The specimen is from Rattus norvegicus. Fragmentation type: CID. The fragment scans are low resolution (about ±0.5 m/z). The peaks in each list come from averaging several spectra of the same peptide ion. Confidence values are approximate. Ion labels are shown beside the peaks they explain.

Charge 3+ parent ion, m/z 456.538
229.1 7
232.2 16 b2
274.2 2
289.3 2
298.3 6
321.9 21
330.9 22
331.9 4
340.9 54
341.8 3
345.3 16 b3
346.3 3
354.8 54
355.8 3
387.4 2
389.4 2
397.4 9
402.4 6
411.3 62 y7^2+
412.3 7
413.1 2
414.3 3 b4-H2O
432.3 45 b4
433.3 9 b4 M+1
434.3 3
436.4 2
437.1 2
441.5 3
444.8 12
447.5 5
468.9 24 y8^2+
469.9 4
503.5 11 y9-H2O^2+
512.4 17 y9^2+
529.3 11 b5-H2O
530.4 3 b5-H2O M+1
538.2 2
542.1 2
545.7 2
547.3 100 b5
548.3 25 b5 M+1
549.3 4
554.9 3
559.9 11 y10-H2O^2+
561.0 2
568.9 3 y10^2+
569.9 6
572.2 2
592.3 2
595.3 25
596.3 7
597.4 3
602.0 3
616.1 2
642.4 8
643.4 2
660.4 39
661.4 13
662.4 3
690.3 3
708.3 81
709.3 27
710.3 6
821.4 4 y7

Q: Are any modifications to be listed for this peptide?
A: Yes, the peptide carries carbamidomethylation on C2.

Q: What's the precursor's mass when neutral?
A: It comes to 1366.592 Da, via (m/z − 1.00728) × 3.

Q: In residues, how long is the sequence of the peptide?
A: The peptide has 12 residues.

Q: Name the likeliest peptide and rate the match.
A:
1. AC(cam)LSDNPYNSAR (prob. 99%)

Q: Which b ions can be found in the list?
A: b2, b3, b4 and b5.

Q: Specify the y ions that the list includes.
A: y7, y8, y9 and y10.

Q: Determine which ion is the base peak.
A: Ion b5 is the peak at m/z 547.3: the first 5 residues (ACLSD), charge 1+.

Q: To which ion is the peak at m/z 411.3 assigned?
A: m/z 411.3 = y7^2+; the last 7 residues (NPYNSAR), charge 2+.